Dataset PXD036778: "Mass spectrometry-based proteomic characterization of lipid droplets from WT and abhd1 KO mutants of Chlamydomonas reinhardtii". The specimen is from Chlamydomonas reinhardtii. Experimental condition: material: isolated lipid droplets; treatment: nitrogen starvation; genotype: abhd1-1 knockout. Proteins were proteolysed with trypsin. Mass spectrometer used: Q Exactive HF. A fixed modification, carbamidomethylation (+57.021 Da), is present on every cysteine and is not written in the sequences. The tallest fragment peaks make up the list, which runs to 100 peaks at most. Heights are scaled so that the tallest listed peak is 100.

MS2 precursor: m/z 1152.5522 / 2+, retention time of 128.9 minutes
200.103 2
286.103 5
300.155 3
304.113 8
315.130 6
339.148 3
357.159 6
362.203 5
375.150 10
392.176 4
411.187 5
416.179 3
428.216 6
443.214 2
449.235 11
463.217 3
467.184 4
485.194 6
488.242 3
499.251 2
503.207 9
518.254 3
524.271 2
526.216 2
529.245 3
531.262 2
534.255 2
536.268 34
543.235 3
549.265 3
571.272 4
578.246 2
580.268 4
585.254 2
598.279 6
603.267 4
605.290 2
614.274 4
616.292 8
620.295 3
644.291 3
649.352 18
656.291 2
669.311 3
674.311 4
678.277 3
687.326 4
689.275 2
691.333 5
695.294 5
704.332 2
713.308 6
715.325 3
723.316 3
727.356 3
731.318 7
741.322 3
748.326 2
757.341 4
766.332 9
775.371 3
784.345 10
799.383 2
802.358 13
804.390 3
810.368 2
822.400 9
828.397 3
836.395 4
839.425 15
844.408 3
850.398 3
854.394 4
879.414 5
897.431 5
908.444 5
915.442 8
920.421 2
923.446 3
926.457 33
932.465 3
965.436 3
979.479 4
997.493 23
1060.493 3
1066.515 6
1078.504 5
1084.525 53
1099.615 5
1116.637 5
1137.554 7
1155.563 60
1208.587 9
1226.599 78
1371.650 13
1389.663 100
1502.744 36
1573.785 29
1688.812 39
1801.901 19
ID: STDAQLDALYAASASW(kyn)LSSSQK 90%
Modifications: oxidation to kynurenine on W16 | Calculated monoisotopic mass: 2303.0917 Da | Precursor mass error: -0.8 ppm | Backbone bonds with an ion: 17 of 21 | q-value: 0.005 | Protein match: Uncharacterized protein (CHLRE_09g405500v5, A0A2K3DF70)
What each peak is:
1389.663: y13
1226.599: y12
1155.563: y11
1084.525: y10
1688.812: y16
1502.744: y14
536.268: y5
926.457: y8
1573.785: y15
997.493: y9
1801.901: y17
649.352: y6
839.425: y7
802.358: b8
1371.650: y13-H2O
449.235: y4
784.345: b8-H2O
375.150: b4
503.207: b5
822.400: y7-NH3
1208.587: y12-H2O
304.113: b3
915.442: b9
616.292: b6
1137.554: y11-H2O
731.318: b7
428.216: int(DAQL)
1066.515: y10-H2O
485.194: b5-H2O
598.279: b6-H2O
713.308: b7-H2O
315.130: int(DAQ)
897.431: b9-H2O
362.203: y3
908.444: y8-H2O
1078.504: b10
286.103: b3-H2O
836.395: y16-NH3++
979.479: y9-H2O
1060.493: b10-H2O
300.155: int(LDA)
518.254: y5-H2O
416.179: int(TDAQ)
463.217: int(DALY)
605.290: y12-NH3++
200.103: int(AQ)